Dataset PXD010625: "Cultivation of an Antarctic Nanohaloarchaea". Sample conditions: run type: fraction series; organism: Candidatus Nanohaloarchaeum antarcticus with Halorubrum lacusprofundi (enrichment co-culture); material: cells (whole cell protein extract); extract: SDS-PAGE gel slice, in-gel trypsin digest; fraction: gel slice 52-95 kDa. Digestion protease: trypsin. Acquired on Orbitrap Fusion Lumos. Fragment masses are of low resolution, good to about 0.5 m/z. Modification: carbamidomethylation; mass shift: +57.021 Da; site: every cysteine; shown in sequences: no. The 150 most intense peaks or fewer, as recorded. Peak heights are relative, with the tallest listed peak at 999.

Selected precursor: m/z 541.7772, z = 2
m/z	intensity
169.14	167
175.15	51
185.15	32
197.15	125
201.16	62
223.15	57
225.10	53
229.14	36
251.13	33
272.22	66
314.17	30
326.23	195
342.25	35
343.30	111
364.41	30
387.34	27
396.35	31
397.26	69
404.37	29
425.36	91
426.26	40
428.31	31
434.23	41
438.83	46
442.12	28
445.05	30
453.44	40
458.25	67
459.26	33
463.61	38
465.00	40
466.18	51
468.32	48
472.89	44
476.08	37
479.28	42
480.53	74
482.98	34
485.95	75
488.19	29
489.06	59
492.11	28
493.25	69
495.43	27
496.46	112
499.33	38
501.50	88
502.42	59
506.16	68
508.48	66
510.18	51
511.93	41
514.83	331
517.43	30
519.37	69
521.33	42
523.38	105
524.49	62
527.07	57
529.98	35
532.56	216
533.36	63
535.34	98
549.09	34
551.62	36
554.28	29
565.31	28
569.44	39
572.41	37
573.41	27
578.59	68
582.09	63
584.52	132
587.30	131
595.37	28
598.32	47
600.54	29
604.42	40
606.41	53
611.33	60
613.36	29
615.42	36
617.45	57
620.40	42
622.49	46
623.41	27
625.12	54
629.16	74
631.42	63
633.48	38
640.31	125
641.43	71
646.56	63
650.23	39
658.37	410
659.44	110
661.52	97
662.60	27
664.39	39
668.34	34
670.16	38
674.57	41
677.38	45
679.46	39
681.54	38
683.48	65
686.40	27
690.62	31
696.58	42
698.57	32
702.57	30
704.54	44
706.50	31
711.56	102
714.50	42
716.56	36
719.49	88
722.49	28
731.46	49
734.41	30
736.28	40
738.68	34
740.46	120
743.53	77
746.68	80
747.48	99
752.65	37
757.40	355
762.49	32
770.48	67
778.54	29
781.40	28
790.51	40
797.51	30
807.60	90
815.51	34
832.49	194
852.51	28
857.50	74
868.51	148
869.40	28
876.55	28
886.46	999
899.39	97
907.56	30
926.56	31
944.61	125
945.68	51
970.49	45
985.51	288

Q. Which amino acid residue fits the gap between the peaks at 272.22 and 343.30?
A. The step is 71.08; alanine (A) has residue mass 71.04 and matches it.

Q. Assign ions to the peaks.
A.
175.15 y1 +R
272.22 y2 +P
343.30 y3 +A
458.25 y4 +D
587.30 y5 +E
658.37 y6 +A
757.40 y7 +V
886.46 y8 +E
985.51 y9 +V
197.15 b2 +PV
326.23 b3 +E
425.36 b4 +V
496.46 b5 +A
740.46 b7 +ED
640.31 y6-H2O
868.51 y8-H2O
169.14 a2
397.26 a4
659.44 y6 13C

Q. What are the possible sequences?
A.
1) PVEVAEDAPR, probability 0.99

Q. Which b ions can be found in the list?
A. b2, b3, b4, b5 and b7.